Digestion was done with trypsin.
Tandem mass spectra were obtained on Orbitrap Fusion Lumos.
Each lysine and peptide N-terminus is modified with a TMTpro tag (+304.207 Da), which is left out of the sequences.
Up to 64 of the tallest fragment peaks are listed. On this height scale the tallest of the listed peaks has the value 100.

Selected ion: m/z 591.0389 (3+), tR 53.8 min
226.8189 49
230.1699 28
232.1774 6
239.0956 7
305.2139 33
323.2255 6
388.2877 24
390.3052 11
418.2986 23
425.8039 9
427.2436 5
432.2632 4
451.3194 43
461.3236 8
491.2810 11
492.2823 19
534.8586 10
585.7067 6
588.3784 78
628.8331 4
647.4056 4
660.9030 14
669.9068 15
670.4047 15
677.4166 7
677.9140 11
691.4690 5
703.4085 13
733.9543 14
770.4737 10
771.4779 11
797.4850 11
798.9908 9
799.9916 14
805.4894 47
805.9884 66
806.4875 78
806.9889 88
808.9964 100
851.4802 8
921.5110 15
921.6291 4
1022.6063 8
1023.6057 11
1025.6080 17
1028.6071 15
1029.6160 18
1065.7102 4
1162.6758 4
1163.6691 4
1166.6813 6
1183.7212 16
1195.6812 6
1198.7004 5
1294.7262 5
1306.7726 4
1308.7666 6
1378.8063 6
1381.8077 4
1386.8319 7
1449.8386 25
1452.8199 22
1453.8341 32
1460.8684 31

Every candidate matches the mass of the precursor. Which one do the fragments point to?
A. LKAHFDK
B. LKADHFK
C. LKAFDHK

C, that is, LKAFDHK.

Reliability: 99%
Identified fragments:
588.3784	y2
451.3194	y1
305.2139	intact tag
418.2986	b1
1183.7212	b5
921.5110	y5
660.9030	b6++
703.4085	y3
390.3052	a1
677.9140	y6++ isotope
534.8586	b4++
425.8039	b2++
461.3236	b3++
677.4166	y6++
921.6291	b3